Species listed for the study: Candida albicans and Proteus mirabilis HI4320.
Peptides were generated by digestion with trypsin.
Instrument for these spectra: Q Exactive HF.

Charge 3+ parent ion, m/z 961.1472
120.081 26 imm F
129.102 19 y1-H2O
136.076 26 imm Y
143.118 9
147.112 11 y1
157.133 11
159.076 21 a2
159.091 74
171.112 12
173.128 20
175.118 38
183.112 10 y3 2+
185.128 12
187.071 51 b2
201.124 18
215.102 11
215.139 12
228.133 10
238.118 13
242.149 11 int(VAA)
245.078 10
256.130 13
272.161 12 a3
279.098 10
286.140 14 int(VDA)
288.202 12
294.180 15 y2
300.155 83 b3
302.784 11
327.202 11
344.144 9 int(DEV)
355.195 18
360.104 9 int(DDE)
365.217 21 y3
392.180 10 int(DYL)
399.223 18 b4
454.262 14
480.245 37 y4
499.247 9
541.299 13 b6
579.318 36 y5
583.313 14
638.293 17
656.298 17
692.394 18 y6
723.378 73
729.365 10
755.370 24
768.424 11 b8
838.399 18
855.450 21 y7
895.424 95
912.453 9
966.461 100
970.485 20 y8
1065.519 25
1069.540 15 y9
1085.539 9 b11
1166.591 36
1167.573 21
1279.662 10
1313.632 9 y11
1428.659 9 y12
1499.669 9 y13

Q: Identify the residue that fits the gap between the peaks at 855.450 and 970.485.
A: The step is 115.035; aspartate (D) has residue mass 115.027 and matches it.

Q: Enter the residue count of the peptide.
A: Length: 27 residues.

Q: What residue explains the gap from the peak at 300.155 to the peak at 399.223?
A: Observed difference: 99.068. Matching residue: valine (V). Residue mass: 99.068.

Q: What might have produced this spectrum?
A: DALVAANIEMGLALADDEVDYLVDAFK, 0.99

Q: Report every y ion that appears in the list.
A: y1, y2, y3, y4, y5, y6, y7, y8, y9, y11, y12 and y13.